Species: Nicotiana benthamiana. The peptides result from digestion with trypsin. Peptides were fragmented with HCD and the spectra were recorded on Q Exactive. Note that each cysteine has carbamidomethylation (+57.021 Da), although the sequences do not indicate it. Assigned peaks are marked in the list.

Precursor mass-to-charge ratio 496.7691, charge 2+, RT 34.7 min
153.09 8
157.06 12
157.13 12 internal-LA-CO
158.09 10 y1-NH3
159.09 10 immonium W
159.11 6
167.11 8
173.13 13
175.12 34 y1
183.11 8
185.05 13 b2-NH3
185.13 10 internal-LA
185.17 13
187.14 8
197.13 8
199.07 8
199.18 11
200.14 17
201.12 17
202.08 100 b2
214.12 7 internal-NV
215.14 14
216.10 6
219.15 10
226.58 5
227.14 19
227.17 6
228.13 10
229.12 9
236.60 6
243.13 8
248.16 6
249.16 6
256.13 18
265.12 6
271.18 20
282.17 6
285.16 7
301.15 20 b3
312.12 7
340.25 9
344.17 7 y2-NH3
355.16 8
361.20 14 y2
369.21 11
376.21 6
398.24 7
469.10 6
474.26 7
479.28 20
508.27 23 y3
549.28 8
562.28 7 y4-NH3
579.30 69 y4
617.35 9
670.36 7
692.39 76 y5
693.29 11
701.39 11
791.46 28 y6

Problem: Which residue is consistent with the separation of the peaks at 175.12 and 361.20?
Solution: Taking the difference yields 186.08, in agreement with tryptophan (W), residue mass 186.08.

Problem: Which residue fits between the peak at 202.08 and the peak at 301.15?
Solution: The residue matching the gap of 99.07 is valine (V), residue mass 99.07.

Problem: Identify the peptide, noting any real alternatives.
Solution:
1) SNVLAFWR	almost certain, 99%

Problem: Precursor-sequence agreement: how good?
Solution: The calculated value is m/z 496.7693, and the resulting error is -0.3 ppm.

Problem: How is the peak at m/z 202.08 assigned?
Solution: The peak at m/z 202.08 belongs to b2, i.e. the first 2 residues (SN), charge 1+.